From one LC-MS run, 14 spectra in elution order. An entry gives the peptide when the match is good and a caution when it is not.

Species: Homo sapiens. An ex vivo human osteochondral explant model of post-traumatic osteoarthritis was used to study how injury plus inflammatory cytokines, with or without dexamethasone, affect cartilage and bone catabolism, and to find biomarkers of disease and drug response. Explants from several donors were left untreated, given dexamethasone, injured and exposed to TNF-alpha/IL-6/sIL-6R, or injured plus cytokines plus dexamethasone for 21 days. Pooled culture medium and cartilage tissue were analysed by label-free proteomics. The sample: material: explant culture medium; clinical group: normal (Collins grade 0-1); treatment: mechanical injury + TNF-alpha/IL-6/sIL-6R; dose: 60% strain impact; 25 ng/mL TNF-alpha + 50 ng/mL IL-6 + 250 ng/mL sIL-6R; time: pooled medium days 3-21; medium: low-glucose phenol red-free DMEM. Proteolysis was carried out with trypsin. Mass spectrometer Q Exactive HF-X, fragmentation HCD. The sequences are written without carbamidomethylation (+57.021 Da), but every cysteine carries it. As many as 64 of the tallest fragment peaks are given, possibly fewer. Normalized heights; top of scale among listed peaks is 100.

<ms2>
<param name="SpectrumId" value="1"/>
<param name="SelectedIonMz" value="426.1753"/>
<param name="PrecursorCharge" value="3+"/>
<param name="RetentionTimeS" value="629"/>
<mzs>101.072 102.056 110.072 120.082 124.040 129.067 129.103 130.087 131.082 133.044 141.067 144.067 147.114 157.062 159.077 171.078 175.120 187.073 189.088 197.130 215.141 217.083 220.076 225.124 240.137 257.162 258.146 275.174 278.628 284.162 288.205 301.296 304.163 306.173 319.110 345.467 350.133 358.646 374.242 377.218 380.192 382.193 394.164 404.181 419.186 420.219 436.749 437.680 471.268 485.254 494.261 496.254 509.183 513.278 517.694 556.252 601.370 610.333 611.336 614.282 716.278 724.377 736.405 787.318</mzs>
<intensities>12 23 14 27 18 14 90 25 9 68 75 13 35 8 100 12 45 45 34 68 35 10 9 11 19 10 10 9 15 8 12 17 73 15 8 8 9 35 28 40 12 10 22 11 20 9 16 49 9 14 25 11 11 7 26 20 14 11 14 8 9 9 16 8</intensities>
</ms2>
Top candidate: ELCSACHN[Deamidated]ER
Confidence: 0.99
Modifications: deamidation on N8 | Protein: Sulfhydryl oxidase 1 (QSOX1, O00391) | Species: Homo sapiens | Residues whose order the peaks leave open: E1-L2
Annotated peaks: 175.120 y1, 304.163 y2, 419.186 y3, 556.252 y4, 278.628 y4++, 716.278 y5, 358.646 y5++, 787.318 y6, 394.164 y6++, 437.680 y7++, 517.694 y8++, 345.467 y8+++, 350.133 y5-NH3++, 509.183 y8-NH3++, 225.124 b2-H2O, 102.056 a1, 215.141 a2, 319.110 int(CSA), 110.072 H immonium, 133.044 C(cam) immonium

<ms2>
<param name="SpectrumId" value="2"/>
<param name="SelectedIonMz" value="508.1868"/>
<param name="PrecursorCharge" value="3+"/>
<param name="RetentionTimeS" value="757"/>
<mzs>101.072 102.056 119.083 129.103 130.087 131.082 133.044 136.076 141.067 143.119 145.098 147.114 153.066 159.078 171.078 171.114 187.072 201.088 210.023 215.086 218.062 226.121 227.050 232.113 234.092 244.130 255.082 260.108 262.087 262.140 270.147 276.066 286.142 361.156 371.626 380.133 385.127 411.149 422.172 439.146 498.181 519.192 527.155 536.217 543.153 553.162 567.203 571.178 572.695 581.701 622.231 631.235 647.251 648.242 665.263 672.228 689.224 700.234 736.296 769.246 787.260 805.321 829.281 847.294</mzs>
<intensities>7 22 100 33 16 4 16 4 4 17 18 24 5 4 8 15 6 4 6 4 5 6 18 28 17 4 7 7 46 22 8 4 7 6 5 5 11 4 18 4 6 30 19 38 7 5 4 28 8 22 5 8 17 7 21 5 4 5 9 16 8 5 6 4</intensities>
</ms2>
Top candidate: TCVADESAENCDK with an aluminium ion in place of three protons (+23.958 Da) (unlocalised)
Confidence: 0.90
Protein: Albumin (ALB, P02768) | Species: Homo sapiens
Annotated peaks: 147.114 y1, 262.140 y2, 422.172 y3, 536.217 y4, 665.263 y5, 736.296 y6, 581.701 y10++, 631.235 y11++, 262.087 b2, 361.156 b3, 571.178 b5, 787.260 b7, 129.103 y1-H2O, 130.087 y1-NH3, 244.130 y2-H2O, 519.192 y4-NH3, 647.251 y5-H2O, 805.321 y7-H2O, 572.695 y10-H2O++, 622.231 y11-H2O++, 553.162 b5-H2O, 769.246 b7-H2O, 234.092 a2, 131.082 int(SA-CO), 141.067 int(SA-H2O), 143.119 int(VA-CO), 159.078 int(SA), 171.114 int(VA), 201.088 int(AE), 232.113 int(CV-CO), 260.108 int(CV), 276.066 int(CD), 439.146 int(VAD[Cation:Al]E), 102.056 E immonium, 133.044 C(cam) immonium

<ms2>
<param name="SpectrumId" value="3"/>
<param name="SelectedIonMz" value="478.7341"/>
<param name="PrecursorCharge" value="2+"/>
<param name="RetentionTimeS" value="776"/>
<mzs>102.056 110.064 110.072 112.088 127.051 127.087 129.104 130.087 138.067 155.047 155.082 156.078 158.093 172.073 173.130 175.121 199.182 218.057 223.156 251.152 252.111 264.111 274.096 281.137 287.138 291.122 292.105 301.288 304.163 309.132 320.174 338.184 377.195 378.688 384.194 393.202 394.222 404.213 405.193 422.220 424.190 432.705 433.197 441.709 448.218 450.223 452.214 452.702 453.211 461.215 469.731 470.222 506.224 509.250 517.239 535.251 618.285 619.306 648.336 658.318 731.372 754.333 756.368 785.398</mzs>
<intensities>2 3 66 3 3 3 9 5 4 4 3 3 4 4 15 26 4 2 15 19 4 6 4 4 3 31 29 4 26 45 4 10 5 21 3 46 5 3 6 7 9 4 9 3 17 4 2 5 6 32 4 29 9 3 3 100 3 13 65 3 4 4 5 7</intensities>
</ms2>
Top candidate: GNHLSGSER
Confidence: 0.99
Modifications: none | Protein: Transforming growth factor-beta-induced protein ig-h3 (TGFBI, Q15582) | Species: Homo sapiens | Residues whose order the peaks leave open: G6-S7
Annotated peaks: 175.121 y1, 304.163 y2, 448.218 y4, 535.251 y5, 648.336 y6, 785.398 y7, 393.202 y7++, 450.223 y8++, 172.073 b2, 309.132 b3, 422.220 b4, 509.250 b5, 158.093 y1-NH3, 287.138 y2-NH3, 517.239 y5-H2O, 384.194 y7-H2O++, 441.709 y8-NH3++, 155.047 b2-NH3, 291.122 b3-H2O, 292.105 b3-NH3, 405.193 b4-NH3, 281.137 a3, 394.222 a4, 469.731 prec-H2O++, 470.222 prec-NH3++, 223.156 int(HL-CO), 251.152 int(HL), 252.111 int(NH), 320.174 int(HLS-H2O), 338.184 int(HLS), 102.056 E immonium, 110.072 H immonium, 112.088 R-NH3 immonium

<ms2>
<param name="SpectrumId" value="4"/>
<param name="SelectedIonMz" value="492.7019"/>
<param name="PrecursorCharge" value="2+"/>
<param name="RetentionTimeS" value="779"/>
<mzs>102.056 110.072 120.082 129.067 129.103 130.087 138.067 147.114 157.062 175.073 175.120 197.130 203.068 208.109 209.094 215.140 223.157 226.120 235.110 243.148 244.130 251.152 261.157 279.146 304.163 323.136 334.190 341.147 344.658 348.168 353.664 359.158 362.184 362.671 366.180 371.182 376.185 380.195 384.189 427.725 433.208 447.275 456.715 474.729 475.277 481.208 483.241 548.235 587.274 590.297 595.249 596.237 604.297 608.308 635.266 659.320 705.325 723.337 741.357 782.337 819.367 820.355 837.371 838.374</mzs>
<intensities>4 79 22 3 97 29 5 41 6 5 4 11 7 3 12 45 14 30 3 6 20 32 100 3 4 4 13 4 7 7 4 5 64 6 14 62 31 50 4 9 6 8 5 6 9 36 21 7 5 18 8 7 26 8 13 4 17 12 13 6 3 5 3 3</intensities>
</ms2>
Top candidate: SDFSN[Deamidated]EER
Confidence: 0.90
Modifications: deamidation on N5 | Residues whose order the peaks leave open: S1-D2
Annotated peaks: 175.120 y1, 304.163 y2, 433.208 y3, 548.235 y4, 635.266 y5, 782.337 y6, 203.068 b2, 175.073 a2, 102.056 E immonium, 120.082 F immonium

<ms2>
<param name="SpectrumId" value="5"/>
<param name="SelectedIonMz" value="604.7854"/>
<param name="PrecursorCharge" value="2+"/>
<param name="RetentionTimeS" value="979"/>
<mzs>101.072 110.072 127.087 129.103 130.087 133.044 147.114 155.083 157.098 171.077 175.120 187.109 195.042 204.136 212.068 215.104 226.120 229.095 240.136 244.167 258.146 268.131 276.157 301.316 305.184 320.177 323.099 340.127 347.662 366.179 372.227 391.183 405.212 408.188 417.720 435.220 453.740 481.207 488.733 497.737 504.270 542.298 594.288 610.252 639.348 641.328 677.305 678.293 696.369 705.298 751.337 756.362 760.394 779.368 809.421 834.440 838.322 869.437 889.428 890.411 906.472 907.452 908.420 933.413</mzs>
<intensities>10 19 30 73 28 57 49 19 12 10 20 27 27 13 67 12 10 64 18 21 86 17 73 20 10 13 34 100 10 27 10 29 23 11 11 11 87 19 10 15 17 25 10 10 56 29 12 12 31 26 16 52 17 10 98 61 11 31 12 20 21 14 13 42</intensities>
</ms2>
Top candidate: N[Ammonia-loss]NQIDHIDEK
Confidence: 0.30
Close rivals: NN[Ammonia-loss]QIDHIDEK (0.30); NNQ[Ammonia-loss]IDHIDEK (0.15); something unlisted (0.25)
These differ only in where the modification sits.
Annotated peaks, taking the likeliest candidate: 147.114 y1, 276.157 y2, 391.183 y3, 504.270 y4, 641.328 y5, 756.362 y6, 869.437 y7, 435.220 y7++, 212.068 b2, 340.127 b3, 705.298 b6, 933.413 b8, 129.103 y1-H2O, 130.087 y1-NH3, 258.146 y2-H2O, 195.042 b2-NH3, 323.099 b3-NH3, 677.305 a6, 366.179 int(IDH), 481.207 int(DHID), 101.072 Q immonium, 110.072 H immonium

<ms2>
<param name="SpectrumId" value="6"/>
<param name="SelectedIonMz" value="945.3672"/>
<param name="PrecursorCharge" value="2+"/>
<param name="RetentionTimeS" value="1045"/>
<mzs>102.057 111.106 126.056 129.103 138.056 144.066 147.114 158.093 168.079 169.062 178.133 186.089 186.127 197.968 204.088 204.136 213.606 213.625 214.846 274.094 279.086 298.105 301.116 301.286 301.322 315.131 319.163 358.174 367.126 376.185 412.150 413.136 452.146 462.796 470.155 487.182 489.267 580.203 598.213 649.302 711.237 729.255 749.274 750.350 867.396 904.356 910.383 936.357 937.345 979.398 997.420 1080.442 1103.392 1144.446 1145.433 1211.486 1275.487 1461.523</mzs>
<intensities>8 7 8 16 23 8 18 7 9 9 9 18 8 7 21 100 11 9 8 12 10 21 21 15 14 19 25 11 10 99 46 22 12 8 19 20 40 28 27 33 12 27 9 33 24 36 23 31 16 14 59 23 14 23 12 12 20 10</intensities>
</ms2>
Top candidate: QGEN[Deamidated]GQMM[Oxidation]SCTCLGN[Deamidated]GK
Confidence: 0.99
Modifications: deamidation on N4, oxidation on M8 and deamidation on N15 | Protein: Fibronectin (FN1, P02751) | Species: Homo sapiens | Residues whose order the peaks leave open: Q1-G2, N4-G5
Annotated peaks: 147.114 y1, 204.136 y2, 319.163 y3, 376.185 y4, 489.267 y5, 649.302 y6, 750.350 y7, 910.383 y8, 997.420 y9, 1144.446 y10, 1275.487 y11, 186.089 b2, 315.131 b3, 487.182 b5, 129.103 y1-H2O, 186.127 y2-H2O, 358.174 y4-H2O, 979.398 y9-H2O, 1211.486 y11-CH4SO, 168.079 b2-H2O, 169.062 b2-NH3, 298.105 b3-NH3, 412.150 b4-H2O, 413.136 b4-NH3, 470.155 b5-NH3, 598.213 b6-NH3, 729.255 b7-NH3, 158.093 a2, 936.357 prec-H2O++, 279.086 int(MM[Oxidation]), 301.116 int(N[Deamidated]GQ), 102.057 E immonium

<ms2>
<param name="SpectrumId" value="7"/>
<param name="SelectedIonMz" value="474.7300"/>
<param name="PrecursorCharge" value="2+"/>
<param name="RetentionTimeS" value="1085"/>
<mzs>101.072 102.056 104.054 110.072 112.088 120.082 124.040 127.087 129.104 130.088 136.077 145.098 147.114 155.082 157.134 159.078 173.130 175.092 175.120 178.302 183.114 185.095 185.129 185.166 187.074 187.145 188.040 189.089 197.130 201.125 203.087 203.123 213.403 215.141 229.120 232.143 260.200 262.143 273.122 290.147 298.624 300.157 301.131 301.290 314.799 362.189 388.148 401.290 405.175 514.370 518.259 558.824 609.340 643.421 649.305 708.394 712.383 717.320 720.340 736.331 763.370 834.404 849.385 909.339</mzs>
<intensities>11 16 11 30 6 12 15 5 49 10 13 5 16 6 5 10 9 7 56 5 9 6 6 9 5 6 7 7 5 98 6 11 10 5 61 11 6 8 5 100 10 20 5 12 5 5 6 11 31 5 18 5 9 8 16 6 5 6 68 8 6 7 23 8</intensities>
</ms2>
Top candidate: VEAMLN[Deamidated]DR
Confidence: 0.99
Modifications: deamidation on N6 | Residues whose order the peaks leave open: none
Annotated peaks: 175.120 y1, 290.147 y2, 405.175 y3, 518.259 y4, 649.305 y5, 720.340 y6, 849.385 y7, 229.120 b2, 300.157 b3, 273.122 y2-NH3, 388.148 y3-NH3, 201.125 a2, 175.092 int(AM-CO), 203.087 int(AM), 102.056 E immonium, 104.054 M immonium, 112.088 R-NH3 immonium

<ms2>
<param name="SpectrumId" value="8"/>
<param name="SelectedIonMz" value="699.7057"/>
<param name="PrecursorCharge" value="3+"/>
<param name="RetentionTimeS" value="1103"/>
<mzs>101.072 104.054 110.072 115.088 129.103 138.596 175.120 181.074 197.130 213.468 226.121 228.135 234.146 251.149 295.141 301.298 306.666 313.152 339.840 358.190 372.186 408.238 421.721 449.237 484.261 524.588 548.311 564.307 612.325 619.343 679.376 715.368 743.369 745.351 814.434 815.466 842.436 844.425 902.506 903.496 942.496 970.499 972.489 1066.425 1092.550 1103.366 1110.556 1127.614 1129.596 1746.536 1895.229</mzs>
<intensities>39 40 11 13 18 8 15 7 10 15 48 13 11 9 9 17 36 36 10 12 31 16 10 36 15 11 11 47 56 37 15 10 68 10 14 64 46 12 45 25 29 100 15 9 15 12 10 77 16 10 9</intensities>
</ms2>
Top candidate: RQAQQMVQPQSPVAVSQSK
Confidence: 0.99
Modifications: none | Protein: Fibronectin (FN1, P02751) | Species: Homo sapiens | Residues whose order the peaks leave open: R1-Q4, P9-Q10, P12-V13, S16-Q17, S18-K19
Annotated peaks: 234.146 y2, 449.237 y4, 548.311 y5, 619.343 y6, 815.466 y8, 408.238 y8++, 902.506 y9, 1127.614 y11, 564.307 y11++, 484.261 b4, 612.325 b5, 306.666 b5++, 743.369 b6, 372.186 b6++, 842.436 b7, 421.721 b7++, 970.499 b8, 129.103 y1-H2O, 715.368 a6, 942.496 a8, 197.130 int(PV), 226.121 int(QP), 228.135 int(VQ), 295.141 int(PQS-H2O), 313.152 int(PQS), 101.072 Q immonium, 104.054 M immonium

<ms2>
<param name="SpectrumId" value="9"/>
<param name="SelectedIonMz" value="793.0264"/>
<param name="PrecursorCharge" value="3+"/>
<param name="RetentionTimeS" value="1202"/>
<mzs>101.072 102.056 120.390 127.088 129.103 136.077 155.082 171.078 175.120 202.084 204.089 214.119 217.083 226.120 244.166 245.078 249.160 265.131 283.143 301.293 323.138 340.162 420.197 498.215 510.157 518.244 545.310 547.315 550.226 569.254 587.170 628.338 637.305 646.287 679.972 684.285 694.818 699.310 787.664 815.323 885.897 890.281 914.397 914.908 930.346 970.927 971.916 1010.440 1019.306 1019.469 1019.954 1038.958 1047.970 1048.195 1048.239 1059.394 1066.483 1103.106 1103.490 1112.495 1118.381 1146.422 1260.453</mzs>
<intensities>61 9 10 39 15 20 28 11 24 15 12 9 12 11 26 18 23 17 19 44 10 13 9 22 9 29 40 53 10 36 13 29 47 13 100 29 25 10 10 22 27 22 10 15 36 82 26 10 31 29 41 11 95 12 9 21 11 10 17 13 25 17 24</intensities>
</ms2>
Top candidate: GPQGPP[Oxidation]GPP[Oxidation]GDDGMRGEDGEIGPR
Confidence: 0.35
Close rivals: something unlisted (0.65)
Annotated peaks: 175.120 y1, 628.338 y6, 637.305 y12++, 694.818 y13++, 885.897 y17++, 914.397 y18++, 970.927 y19++, 1019.469 y20++, 1047.970 y21++, 155.082 b2, 283.143 b3, 340.162 b4, 1010.440 y20-H2O++, 1038.958 y21-H2O++, 1103.490 y22-NH3++, 265.131 b3-H2O, 323.138 b4-NH3, 420.197 b5-NH3, 127.088 a2, 101.072 Q immonium, 102.056 E immonium

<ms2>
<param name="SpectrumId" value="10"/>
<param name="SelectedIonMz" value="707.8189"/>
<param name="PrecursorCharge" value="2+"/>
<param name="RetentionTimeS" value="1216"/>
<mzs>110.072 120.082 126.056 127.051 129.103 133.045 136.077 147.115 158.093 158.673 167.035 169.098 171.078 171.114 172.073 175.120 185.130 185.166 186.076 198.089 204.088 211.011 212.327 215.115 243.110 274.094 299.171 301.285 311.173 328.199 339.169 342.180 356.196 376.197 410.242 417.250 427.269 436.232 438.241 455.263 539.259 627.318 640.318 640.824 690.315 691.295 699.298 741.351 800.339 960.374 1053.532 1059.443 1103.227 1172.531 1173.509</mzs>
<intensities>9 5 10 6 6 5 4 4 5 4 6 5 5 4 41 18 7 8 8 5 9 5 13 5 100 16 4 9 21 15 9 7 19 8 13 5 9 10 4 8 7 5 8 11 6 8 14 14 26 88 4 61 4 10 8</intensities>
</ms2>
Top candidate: GNALVCTCYGGSR
Confidence: 0.99
Modifications: only the fixed ones | Protein: Fibronectin (FN1, P02751) | Species: Homo sapiens | Residues whose order the peaks leave open: G1-N2, G10-S12
Annotated peaks: 175.120 y1, 376.197 y4, 539.259 y5, 699.298 y6, 800.339 y7, 960.374 y8, 1059.443 y9, 1172.531 y10, 172.073 b2, 243.110 b3, 356.196 b4, 455.263 b5, 158.093 y1-NH3, 339.169 b4-NH3, 438.241 b5-NH3, 215.115 a3, 328.199 a4, 427.269 a5, 185.130 int(AL), 299.171 int(NAL), 133.045 C(cam) immonium, 136.077 Y immonium

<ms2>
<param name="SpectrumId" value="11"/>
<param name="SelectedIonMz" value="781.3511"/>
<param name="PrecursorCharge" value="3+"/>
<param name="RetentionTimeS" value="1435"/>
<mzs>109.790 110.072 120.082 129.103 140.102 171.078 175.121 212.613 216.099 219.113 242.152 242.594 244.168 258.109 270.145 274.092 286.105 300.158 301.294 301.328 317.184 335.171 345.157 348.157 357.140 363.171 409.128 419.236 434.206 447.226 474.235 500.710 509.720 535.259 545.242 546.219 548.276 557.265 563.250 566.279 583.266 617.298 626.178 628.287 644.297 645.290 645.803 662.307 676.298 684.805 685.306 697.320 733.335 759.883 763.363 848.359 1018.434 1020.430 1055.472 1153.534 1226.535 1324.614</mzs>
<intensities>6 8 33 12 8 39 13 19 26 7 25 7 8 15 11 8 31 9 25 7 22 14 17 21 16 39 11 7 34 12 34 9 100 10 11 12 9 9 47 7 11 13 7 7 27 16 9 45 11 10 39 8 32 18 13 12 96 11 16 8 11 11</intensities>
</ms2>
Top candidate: AGELGEAGPSGEP[Oxidation]GVP[Oxidation]GDAGMP[Oxidation]GER
Confidence: 0.40
Close rivals: something unlisted (0.60)
Annotated peaks: 175.121 y1, 474.235 y4, 662.307 y6, 733.335 y7, 848.359 y8, 1018.434 y10, 509.720 y10++, 644.297 y13++, 258.109 b3, 557.265 b6, 628.287 b7, 685.306 b8, 1055.472 b12, 1324.614 b15, 500.710 y10-H2O++, 270.145 int(P[Oxidation]GV), 286.105 int(P[Oxidation]GD), 300.158 int(GEL), 357.140 int(GEP[Oxidation]G)

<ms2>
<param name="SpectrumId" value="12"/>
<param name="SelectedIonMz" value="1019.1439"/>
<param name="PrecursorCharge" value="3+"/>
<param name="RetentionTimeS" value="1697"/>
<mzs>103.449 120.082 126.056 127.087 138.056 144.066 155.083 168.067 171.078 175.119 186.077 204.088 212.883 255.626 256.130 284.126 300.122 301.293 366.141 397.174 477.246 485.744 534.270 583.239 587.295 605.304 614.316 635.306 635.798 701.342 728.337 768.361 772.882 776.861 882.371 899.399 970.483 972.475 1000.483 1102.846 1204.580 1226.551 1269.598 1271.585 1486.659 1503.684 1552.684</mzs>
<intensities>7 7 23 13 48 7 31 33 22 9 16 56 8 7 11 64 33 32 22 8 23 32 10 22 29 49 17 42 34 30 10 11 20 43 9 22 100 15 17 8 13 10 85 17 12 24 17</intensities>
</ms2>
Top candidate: GPPGPAGAP[Oxidation]GPQGFQGNPGEP[Oxidation]GEP[Oxidation]GVSGPMGPR
Confidence: 0.35
Close rivals: something unlisted (0.65)
Annotated peaks: 175.119 y1, 614.316 y6, 701.342 y7, 970.483 y10, 485.744 y10++, 1269.598 y13, 635.306 y13++, 728.337 y15++, 1552.684 y16, 776.861 y16++, 155.083 b2, 477.246 b6, 534.270 b7, 605.304 b8, 1000.483 b12, 1204.580 b14, 1503.684 b17, 587.295 b8-H2O, 1486.659 b17-NH3, 127.087 a2, 171.078 int(P[Oxidation]G), 284.126 int(PGE), 300.122 int(GEP[Oxidation]), 397.174 int(PGEP[Oxidation]), 583.239 int(PGEP[Oxidation]GE), 120.082 F immonium

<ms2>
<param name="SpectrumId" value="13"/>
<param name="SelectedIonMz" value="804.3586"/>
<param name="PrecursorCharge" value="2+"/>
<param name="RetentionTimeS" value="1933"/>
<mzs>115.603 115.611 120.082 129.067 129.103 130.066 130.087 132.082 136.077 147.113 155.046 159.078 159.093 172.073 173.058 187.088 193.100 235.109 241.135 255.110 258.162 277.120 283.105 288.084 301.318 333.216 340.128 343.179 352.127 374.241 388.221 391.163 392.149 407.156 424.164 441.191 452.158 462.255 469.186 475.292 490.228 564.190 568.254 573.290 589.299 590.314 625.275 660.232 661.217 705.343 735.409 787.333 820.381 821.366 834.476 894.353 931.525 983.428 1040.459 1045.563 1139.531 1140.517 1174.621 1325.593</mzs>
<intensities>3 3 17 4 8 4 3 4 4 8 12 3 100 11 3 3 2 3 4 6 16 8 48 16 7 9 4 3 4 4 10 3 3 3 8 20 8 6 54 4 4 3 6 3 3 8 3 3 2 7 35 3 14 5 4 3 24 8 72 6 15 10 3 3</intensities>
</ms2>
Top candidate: GNQ[Ammonia-loss]WVGYDDQESVK
Confidence: 0.55
Close rivals: GN[Ammonia-loss]QWVGYDDQESVK (0.20); something unlisted (0.25)
These differ only in where the modification sits.
Annotated peaks, taking the likeliest candidate: 147.113 y1, 333.216 y3, 462.255 y4, 590.314 y5, 705.343 y6, 820.381 y7, 983.428 y8, 1040.459 y9, 1139.531 y10, 1325.593 y11, 172.073 b2, 283.105 b3, 469.186 b4, 568.254 b5, 625.275 b6, 129.103 y1-H2O, 130.087 y1-NH3, 573.290 y5-NH3, 155.046 b2-NH3, 452.158 b4-NH3, 255.110 a3, 441.191 a4, 343.179 int(WVG), 136.077 Y immonium, 159.093 W immonium

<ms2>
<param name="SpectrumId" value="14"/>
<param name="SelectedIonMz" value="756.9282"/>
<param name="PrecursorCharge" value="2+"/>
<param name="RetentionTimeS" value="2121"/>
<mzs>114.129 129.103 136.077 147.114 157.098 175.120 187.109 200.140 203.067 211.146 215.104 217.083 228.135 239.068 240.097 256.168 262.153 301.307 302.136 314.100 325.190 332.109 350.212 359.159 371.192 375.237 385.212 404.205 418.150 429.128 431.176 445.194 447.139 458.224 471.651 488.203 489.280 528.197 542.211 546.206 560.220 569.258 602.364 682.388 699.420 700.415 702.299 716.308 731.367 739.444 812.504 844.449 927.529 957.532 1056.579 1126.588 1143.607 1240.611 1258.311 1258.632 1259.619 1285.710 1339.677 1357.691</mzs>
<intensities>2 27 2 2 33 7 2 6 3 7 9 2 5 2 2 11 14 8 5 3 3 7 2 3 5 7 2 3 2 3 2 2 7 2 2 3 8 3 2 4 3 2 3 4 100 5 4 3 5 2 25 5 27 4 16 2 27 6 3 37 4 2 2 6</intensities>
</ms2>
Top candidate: NLNTLLLN[Deamidated]NNQIK
Confidence: 0.10
Close rivals: NLNTLLLNN[Deamidated]NQIK (0.10); NLNTLLLNNN[Deamidated]QIK (0.10); something unlisted (0.70)
These differ only in where the modification sits.
Annotated peaks, taking the likeliest candidate: 147.114 y1, 731.367 y6, 844.449 y7, 957.532 y8, 1285.710 y11, 228.135 b2, 129.103 y1-H2O, 200.140 a2